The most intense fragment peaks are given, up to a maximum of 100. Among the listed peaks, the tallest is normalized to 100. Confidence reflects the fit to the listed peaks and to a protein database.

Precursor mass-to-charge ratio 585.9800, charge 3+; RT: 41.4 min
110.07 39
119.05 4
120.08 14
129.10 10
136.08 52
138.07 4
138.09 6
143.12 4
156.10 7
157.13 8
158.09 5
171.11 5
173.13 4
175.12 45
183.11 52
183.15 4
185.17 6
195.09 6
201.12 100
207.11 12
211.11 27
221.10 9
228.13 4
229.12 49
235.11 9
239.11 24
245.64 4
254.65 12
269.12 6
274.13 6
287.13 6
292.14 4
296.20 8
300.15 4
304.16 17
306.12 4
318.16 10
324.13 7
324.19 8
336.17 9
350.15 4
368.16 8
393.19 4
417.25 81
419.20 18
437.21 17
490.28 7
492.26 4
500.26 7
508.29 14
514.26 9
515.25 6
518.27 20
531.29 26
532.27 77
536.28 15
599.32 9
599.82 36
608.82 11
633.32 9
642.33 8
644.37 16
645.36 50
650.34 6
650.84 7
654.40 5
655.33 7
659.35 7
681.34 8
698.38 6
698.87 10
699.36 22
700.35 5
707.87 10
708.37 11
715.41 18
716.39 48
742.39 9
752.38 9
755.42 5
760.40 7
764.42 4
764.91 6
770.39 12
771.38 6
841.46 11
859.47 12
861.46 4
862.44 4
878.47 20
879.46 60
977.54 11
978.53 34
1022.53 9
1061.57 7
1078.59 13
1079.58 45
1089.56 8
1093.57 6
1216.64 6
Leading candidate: EVIPTHTVYALN(deam)IER, 99%
Monoisotopic mass: 1754.9203 Da | Intensity explained: 69% | Cleavages seen: 13 of 14 | Source protein: Transcriptional adapter 1 (TADA1, Q96BN2) | Precursor neutral mass: 1754.918 Da
Peaks accounted for:
H immonium 110.07
Y immonium 136.08
y1-NH3 158.09
y1 175.12
a2 201.12
internal YA-CO 207.11
b2-H2O 211.11
internal TH-H2O 221.10
b2 229.12
internal YA 235.11
internal TH 239.11
y2-NH3 287.13
y2 304.16
internal PTH-H2O 318.16
b3-H2O 324.19
internal PTH 336.17
y3 417.25
internal PTHT 437.21
y4-H2O 514.26
y4-NH3 515.25
y9-H2O^2 531.29
y4 532.27
internal PTHTV 536.28
y10-H2O^2 599.82
y10^2 608.82
y5 645.36
y11-H2O^2 650.34
y11-NH3^2 650.84
y11^2 659.35
y12-H2O^2 698.87
y12^2 707.87
y12^2 isotope 708.37
y6 716.39
b7-H2O 760.40
y13^2 764.42
b8-H2O 859.47
y7-NH3 862.44
parent^2 878.47
y7 879.46
y8 978.53
b9-H2O 1022.53
y9-H2O 1061.57
y9 1079.58
b10-H2O 1093.57
y10 1216.64

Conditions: Sample organism: Homo sapiens. The protein sample was treated with trypsin for digestion. Precursor fragmentation: HCD.